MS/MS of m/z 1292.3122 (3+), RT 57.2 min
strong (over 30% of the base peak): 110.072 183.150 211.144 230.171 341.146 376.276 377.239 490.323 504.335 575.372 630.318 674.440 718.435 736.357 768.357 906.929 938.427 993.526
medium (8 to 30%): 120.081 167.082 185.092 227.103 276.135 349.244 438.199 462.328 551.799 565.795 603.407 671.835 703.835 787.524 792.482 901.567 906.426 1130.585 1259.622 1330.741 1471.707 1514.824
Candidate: (tmt)-FILDGW(diox)HEM(ox)EPENPLFQPSPSMNNLVAQK(tmt)
Est. probability: 0.85
Calculated monoisotopic mass: 3873.9112 Da; Precursor mass error: +0.9 ppm; Backbone bonds with an ion: 18 of 28; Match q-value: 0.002; From protein: Hydroxyacyl-coenzyme A dehydrogenase, mitochondrial (Hadh, Q61425); Position in protein: 272-300; Precursor neutral mass: 3873.915 Da; Stretches of unproven order: G5-W6, P11-N13, P14-Q17, P18-S19, P20-N23
Ion assignments: [(110.072, "imm. H"), (120.081, "imm. F"), (167.082, "PS-H2O internal"), (183.150, "PL-CO internal"), (185.092, "PS internal"), (211.144, "PL internal"), (227.103, "EP internal"), (230.171, "tag ion"), (276.135, "FQ internal"), (341.146, "PEN internal"), (349.244, "a1+"), (376.276, "y1+"), (377.239, "b1+"), (438.199, "PENP internal"), (462.328, "a2+"), (490.323, "b2+"), (504.335, "y2+"), (565.795, "b7++"), (575.372, "y3+"), (603.407, "b3+"), (630.318, "b8++"), (674.440, "y4+"), (703.835, "b9++"), (718.435, "b4+"), (768.357, "b10++"), (787.524, "y5+"), (901.567, "y6+"), (938.427, "b13++"), (993.526, "b6+"), (1130.585, "b7+"), (1259.622, "b8+"), (1330.741, "y10+"), (1471.707, "b10-CH4SO+"), (1514.824, "y12+")]

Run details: organism=Mus musculus. Experimental condition: strain: C57BL/6 background; material: tibialis anterior muscle; health: mixed: healthy and Duchenne muscular dystrophy models; multiplexed genotypes: wild type, mdx, mdx52 (3 mice each); fraction: IEF fraction 42. Proteolysis: trypsin. Instrument: Q Exactive; fragmentation: HCD.